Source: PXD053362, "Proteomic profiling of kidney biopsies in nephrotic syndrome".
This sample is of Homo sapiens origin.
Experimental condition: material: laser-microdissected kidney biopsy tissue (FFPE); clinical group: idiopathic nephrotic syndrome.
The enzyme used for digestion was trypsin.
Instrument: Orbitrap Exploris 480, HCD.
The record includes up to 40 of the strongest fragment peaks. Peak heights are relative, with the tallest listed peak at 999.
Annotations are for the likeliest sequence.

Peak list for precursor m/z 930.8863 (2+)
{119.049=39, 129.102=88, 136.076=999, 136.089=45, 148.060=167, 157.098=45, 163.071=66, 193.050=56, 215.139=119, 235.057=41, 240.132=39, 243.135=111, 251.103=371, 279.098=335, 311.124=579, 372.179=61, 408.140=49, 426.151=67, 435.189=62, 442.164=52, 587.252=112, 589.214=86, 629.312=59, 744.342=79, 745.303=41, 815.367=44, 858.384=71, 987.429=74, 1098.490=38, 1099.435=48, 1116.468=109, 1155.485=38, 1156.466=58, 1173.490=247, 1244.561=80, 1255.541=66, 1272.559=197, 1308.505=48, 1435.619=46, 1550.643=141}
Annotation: y(1) +E (148.060) | y(2) +Y (311.124) | y(3) +D (426.151) | y(4) +Y (589.214) | y(6) +GV (745.303) | b(2) +LE (243.135) | b(3) +E (372.179) | b(5) +KE (629.312) | b(6) +D (744.342) | b(7) +N (858.384) | b(8) +E (987.429) | b(9) +E (1116.468) | b(10) +G (1173.490) | b(10)++ (587.252) | b(11) +V (1272.559) | b(12) +Y (1435.619) | b(13) +D (1550.643) | y(3)-H2O (408.140) | b(9)-NH3 (1099.435) | b(10)-H2O (1155.485) | b(10)-NH3 (1156.466) | b(11)-NH3 (1255.541) | a(2) (215.139) | a(11) (1244.561) | int. GV-CO (129.102) | int. GV (157.098) | int. YD-CO (251.103) | int. YD (279.098) | int. GVYD (435.189) | int. YDY (442.164) | imm Y (136.076)
Best candidate: LEEKEDNEEGVYDYE
Match confidence: very high, 99%
Other possibilities: none
Mods: none | Chemical formula: C79H113N17O35 | Theoretical neutral mass: 1859.7585 Da | Precursor error: -0.2 ppm | Intensity explained: 92% | Cleavages seen: 12 of 14 | Protein match: Filaggrin (FLG, P20930) | Organism: Homo sapiens | Observed mass: 1859.758 Da | Termini: one end was not made by the enzyme | Order not shown by the fragments: L1-E2, K4-E5